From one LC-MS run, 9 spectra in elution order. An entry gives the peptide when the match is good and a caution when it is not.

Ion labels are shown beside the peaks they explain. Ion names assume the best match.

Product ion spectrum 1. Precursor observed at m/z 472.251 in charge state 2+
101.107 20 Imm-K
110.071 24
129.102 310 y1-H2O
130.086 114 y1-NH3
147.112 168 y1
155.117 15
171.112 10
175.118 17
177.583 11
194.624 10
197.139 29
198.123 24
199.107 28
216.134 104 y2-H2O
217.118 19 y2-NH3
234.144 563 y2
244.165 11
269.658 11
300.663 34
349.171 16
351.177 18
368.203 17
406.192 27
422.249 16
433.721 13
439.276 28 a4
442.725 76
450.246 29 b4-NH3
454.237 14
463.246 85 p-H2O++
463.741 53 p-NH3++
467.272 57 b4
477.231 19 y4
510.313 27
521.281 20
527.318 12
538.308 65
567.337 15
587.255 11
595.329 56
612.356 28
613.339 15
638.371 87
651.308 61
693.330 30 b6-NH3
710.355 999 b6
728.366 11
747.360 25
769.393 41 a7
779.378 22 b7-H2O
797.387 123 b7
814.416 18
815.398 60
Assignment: [Gln->pyro-Glu]-QRKANESK, 0.50

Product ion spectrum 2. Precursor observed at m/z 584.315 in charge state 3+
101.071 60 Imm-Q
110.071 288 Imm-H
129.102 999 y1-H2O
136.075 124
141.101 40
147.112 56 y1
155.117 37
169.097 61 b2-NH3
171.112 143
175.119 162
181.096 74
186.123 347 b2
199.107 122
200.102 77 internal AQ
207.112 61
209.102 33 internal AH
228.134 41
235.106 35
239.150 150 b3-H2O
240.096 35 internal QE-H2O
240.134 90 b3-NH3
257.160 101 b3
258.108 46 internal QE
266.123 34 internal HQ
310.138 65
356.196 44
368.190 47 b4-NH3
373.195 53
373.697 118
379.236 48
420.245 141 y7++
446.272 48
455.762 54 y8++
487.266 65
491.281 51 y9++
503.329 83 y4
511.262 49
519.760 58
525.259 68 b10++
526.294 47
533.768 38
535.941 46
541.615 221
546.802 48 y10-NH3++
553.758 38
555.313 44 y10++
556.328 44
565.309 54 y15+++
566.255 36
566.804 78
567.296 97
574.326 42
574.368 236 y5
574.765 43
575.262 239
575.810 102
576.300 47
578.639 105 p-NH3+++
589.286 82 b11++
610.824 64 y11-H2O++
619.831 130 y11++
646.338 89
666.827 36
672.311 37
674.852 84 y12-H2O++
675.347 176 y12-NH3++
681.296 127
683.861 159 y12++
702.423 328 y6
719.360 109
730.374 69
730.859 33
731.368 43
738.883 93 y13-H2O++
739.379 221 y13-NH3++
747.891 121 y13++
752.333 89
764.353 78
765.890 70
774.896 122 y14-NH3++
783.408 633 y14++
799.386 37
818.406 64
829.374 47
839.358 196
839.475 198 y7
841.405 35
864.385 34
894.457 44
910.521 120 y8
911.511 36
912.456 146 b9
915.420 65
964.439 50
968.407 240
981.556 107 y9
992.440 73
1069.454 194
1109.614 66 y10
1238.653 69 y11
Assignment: GKAQQEQAAHQASLRK, 0.99
Mods: none
Molecular formula: C72H123N27O24
Theoretical neutral mass: 1749.9234 Da
Backbone bonds with an ion: 13 of 15
From protein: Transforming acidic coiled-coil-containing protein 2 (TACC2, O95359)
Protein positions: 2897-2912
Organism: Homo sapiens

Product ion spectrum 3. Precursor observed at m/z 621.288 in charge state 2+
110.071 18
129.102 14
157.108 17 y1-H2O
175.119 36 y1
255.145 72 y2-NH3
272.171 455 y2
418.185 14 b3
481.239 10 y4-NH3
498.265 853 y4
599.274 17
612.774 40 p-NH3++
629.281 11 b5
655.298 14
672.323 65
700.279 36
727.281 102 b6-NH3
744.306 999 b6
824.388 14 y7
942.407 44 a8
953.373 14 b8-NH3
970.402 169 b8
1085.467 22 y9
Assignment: RC[Carbamidomethyl]TPNDPEPR, 0.99
Mods: carbamidomethylation on C2
Molecular formula: C49H80N18O18S
Theoretical neutral mass: 1240.5619 Da
Backbone bonds with an ion: 6 of 9
From protein: Alpha-1-syntrophin (SNTA1, Q13424)
Protein positions: 225-234
Organism: Homo sapiens

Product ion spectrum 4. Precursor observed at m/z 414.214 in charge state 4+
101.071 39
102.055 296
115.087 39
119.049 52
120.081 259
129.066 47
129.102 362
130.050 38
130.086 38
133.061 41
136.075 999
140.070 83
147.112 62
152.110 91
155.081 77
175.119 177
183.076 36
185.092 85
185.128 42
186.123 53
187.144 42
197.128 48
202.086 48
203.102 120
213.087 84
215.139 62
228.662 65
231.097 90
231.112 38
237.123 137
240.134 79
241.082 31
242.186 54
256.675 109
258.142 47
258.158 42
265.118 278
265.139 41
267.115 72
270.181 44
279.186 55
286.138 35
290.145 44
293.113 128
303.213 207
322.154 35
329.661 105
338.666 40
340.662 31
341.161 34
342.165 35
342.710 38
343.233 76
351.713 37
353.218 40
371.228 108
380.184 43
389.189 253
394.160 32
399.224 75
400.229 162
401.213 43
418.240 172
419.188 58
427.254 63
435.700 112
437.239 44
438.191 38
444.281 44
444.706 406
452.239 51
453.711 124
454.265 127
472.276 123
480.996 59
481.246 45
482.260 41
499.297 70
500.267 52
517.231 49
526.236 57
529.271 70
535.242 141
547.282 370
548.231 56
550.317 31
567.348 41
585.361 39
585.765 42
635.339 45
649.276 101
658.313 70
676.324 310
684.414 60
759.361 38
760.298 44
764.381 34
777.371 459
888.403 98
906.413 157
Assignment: not identified

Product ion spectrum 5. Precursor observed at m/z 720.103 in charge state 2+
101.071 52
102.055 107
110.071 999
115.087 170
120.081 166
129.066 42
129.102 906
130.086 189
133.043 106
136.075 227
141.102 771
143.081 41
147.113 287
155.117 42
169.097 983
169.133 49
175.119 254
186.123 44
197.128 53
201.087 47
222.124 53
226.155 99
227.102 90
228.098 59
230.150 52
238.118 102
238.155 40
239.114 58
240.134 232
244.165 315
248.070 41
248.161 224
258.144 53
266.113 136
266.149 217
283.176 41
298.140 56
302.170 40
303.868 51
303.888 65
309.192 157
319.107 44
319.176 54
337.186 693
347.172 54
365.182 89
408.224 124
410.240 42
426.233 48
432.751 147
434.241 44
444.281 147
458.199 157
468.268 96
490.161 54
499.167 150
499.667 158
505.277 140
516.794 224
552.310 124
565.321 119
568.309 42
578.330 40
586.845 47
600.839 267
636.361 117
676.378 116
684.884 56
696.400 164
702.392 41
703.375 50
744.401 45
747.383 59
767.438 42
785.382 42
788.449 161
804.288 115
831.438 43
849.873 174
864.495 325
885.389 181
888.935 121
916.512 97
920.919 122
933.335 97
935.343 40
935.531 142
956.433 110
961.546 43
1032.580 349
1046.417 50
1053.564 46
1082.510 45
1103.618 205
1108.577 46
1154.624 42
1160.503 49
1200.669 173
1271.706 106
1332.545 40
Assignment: unassigned

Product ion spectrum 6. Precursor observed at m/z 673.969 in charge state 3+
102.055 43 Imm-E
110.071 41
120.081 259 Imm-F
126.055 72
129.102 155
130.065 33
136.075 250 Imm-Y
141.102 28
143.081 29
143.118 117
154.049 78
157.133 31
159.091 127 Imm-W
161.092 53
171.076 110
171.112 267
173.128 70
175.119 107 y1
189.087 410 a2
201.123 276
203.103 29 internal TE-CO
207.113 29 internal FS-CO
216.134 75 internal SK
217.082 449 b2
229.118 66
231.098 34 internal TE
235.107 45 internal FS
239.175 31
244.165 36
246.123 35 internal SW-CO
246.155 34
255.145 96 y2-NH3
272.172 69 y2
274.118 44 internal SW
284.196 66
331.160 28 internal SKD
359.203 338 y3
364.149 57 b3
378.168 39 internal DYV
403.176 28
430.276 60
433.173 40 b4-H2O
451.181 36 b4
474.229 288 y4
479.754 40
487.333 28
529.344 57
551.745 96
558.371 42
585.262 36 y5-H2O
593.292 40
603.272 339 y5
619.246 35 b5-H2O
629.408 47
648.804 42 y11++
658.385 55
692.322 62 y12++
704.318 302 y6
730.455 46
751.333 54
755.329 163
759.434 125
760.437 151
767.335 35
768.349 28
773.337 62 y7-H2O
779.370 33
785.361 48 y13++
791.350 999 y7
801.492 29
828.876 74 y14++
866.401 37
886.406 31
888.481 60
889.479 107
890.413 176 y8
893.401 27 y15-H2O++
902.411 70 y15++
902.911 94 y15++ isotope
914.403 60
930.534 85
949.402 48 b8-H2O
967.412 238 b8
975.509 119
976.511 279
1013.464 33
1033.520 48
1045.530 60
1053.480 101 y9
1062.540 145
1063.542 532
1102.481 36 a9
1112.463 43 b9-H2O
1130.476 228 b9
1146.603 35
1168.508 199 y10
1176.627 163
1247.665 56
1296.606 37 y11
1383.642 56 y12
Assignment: SEFSWSKDYVSTEDSPR, 0.99
Mods: none
Molecular formula: C88H126N22O33
Theoretical neutral mass: 2018.8858 Da
Backbone bonds with an ion: 15 of 16
From protein: Myomesin-1 (MYOM1, P52179)
Protein positions: 1167-1183
Organism: Homo sapiens
Further peaks fit a co-eluting peptide: VALSSETEVALAR/2 at m/z 673.37, with b2 171.112, y2 246.155, b3 284.196, y4 430.276, y5 529.344, y6 658.385, y7 759.434, y8 888.481, y9 975.509, y10 1062.540

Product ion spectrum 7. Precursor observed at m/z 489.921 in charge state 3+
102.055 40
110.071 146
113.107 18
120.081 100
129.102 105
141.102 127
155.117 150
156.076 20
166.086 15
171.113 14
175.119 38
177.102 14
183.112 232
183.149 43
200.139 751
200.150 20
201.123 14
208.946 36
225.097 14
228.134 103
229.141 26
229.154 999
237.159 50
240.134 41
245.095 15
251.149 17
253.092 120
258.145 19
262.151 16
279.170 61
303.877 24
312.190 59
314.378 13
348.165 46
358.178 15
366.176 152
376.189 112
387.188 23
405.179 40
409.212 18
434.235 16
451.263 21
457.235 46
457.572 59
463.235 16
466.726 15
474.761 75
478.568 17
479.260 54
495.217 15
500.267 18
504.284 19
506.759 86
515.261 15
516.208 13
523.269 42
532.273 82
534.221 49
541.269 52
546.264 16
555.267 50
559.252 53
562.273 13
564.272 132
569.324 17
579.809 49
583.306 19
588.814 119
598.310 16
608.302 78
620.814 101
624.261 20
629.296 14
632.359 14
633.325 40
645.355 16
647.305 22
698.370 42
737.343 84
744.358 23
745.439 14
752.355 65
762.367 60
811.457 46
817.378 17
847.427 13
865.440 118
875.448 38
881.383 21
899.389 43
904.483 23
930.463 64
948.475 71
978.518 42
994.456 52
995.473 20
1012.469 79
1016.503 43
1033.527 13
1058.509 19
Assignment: no peptide assigned

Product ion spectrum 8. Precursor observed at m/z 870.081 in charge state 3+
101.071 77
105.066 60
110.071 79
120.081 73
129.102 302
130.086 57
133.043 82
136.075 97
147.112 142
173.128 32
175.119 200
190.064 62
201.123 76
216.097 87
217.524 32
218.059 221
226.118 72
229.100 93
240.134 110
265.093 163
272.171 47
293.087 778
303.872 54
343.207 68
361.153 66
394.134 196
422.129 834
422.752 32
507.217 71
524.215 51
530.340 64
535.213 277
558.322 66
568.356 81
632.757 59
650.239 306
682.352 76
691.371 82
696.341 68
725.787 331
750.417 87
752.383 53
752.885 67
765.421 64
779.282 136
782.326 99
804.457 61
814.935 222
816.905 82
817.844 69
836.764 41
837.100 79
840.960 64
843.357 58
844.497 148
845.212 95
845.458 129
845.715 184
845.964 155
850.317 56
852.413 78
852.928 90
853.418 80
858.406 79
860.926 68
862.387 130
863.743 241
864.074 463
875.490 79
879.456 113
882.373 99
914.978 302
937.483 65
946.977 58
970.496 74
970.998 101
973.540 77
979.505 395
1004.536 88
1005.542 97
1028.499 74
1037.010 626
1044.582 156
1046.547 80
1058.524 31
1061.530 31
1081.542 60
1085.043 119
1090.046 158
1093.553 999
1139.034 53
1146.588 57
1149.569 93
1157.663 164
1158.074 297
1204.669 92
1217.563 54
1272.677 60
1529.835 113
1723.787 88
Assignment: none found

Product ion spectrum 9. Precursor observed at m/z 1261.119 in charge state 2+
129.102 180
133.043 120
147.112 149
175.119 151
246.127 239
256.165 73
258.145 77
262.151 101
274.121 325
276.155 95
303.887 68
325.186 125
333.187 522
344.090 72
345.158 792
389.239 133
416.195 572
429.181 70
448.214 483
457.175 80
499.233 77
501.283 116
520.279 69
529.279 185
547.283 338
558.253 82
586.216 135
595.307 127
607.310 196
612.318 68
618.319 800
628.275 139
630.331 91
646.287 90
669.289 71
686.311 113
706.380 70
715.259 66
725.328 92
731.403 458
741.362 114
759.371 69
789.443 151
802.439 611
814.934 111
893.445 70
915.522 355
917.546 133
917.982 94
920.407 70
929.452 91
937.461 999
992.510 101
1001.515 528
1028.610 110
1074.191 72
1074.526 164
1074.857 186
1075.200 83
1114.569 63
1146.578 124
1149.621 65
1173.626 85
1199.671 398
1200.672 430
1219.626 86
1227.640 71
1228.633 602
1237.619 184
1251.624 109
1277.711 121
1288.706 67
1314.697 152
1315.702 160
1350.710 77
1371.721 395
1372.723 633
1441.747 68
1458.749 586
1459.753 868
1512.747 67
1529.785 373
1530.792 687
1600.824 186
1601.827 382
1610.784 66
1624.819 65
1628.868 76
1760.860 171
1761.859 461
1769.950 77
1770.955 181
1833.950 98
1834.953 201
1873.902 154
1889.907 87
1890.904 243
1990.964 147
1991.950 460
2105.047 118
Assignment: none found

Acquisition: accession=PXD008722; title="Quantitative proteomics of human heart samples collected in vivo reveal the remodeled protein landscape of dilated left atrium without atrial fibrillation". Derived from Homo sapiens. Sample conditions: material: right atrium biopsy; clinical group: mitral valve regurgitation; fraction: 3. The digestion used trypsin. Acquisition details: instrument Q Exactive, fragmentation HCD.